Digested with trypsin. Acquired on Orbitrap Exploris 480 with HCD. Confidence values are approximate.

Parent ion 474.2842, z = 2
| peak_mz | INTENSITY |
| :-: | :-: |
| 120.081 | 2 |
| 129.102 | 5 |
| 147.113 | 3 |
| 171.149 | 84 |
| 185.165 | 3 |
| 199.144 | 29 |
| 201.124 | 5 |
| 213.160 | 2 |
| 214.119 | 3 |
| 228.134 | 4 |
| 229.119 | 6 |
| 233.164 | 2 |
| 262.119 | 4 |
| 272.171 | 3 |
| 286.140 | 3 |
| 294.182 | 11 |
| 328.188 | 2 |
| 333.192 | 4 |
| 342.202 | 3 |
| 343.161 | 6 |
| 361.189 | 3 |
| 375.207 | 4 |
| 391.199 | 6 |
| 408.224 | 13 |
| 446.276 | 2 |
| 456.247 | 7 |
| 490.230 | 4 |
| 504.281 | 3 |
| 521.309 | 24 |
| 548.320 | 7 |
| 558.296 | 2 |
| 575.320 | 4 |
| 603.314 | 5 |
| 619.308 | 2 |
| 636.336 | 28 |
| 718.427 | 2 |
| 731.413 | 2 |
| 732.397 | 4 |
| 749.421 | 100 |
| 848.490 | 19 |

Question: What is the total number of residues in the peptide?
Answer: 8 residues.

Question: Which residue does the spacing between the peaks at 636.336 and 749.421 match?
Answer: The interval measures 113.085 and matches leucine or isoleucine (L/I), residue mass 113.084.

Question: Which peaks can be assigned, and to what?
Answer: y(1) +K at 147.113; y(2) +F at 294.182; y(3) +N at 408.224; y(4) +L at 521.309; y(5) +D at 636.336; y(6) +L at 749.421; y(7) +V at 848.490; b(2) +VV at 199.144; y(1)-18 at 129.102; y(3)-17 at 391.199; y(4)-17 at 504.281; y(5)-17 at 619.308; y(6)-18 at 731.413; y(6)-17 at 732.397; a(2) at 171.149; internal VL-28 at 185.165; internal LD-28 at 201.124; internal VL at 213.160; internal LN at 228.134; internal LD at 229.119; internal NF at 262.119; internal VLD at 328.188; internal LDL at 342.202; internal DLN at 343.161; internal LDLN at 456.247; internal DLNF at 490.230; Imm-F at 120.081

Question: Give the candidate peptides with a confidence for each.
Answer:
* VVLDLNFK (secure)